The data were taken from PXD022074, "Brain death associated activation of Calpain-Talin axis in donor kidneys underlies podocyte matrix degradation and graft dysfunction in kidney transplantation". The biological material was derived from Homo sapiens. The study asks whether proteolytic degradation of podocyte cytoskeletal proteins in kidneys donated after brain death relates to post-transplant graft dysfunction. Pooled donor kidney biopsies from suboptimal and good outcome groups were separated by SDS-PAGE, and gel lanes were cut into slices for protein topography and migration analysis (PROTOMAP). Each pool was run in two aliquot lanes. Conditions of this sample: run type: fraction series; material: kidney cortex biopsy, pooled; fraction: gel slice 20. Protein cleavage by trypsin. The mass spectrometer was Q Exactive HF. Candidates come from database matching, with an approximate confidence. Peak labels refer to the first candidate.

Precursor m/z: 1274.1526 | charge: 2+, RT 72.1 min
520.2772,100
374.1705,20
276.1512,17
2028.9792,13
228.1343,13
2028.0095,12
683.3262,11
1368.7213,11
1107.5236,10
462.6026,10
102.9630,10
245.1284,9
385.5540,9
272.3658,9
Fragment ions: 276.1512 y2 +EK, 520.2772 y4 +PF, 228.1343 b3 +GLG, 1368.7213 b12, 2028.0095 b18, 245.1284 internal PF, 374.1705 internal PFE
Suggested sequence: GLGMTLSYLFREPATINYPFEK, 60% / none of these, 40%
Observed mass: 2546.291 Da